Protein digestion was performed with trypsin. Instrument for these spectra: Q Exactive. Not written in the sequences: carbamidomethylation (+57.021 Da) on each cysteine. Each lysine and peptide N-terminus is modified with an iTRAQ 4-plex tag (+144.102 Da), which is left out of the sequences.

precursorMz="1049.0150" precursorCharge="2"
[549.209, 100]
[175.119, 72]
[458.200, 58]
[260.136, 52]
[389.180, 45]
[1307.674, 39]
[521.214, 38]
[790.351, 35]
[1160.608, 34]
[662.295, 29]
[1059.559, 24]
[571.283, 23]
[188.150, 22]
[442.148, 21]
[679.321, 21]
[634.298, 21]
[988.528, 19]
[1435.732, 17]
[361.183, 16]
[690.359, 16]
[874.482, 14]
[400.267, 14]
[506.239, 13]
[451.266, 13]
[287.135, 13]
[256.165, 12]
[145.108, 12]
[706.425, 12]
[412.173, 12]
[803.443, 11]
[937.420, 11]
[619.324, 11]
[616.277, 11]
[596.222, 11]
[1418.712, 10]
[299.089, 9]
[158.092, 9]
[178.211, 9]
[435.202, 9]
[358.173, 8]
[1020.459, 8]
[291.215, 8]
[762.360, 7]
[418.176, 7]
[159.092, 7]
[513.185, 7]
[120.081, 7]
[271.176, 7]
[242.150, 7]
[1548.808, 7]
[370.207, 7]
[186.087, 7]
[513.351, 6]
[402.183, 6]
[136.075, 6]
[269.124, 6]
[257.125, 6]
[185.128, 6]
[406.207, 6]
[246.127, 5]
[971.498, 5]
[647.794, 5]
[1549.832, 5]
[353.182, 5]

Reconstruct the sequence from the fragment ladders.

The precursor sits at m/z 1049.0150 with charge 2+, so the neutral mass is 2096.015 Da.

Reading the y ions from the C-terminus, with water plus a proton (19.018) as the start:
y1 175.119: +156.101 = R
y3 435.202: +260.083 = a gap that fits E + M (order open)
y4 506.239: +71.037 = A
y5 619.324: +113.085 = L/I
y6 690.359: +71.035 = A
y7 803.443: +113.084 = L/I
y8 874.482: +71.039 = A
y9 988.528: +114.046 = N
y10 1059.559: +71.031 = A
y11 1160.608: +101.049 = T
y12 1307.674: +147.066 = F
y13 1435.732: +128.058 = Q
y14 1548.808: +113.076 = L/I
From: last y ion; to: whole peptide (MH+); difference: 548.21 = unidentified residues

Stepping through the b ions from the N-terminus, beginning from a proton (1.007):
b1 260.136: +259.129 = D with the terminal +144.10
b2 389.180: +129.044 = E
b3 549.209: +160.029 = C(+57.02)
b4 662.295: +113.086 = L/I
b5 790.351: +128.056 = Q
b6 937.420: +147.069 = F

Combined: DECLQFTANALALA(260.083 Da)R. These steps give only the mass of each gap. Any L could be I.

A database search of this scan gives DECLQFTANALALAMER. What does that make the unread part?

- ME: calculated 260.083, observed 260.083
Whole peptide: calculated 2096.015 Da, measured 2096.015.

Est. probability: 0.99
What each peak is:
y1 175.119
y3 435.202
y4 506.239
y5 619.324
y6 690.359
y7 803.443
y8 874.482
y9 988.528
y10 1059.559
y11 1160.608
y12 1307.674
y13 1435.732
y14 1548.808
b1 260.136
b2 389.180
b3 549.209
b4 662.295
b5 790.351
b6 937.420
y1-NH3 158.092
y2-NH3 287.135
y3-NH3 418.176
y9-NH3 971.498
y13-NH3 1418.712
b7-H2O 1020.459
a2 361.183
a3 521.214
a4 634.298
a5 762.360
internal AL 185.128
internal AN 186.087
internal LQ 242.150
internal ALA 256.165
internal ANA 257.125
internal TANA 358.173
internal ANAL 370.207
internal CLQ 402.183
F immonium 120.081
whole tag 145.108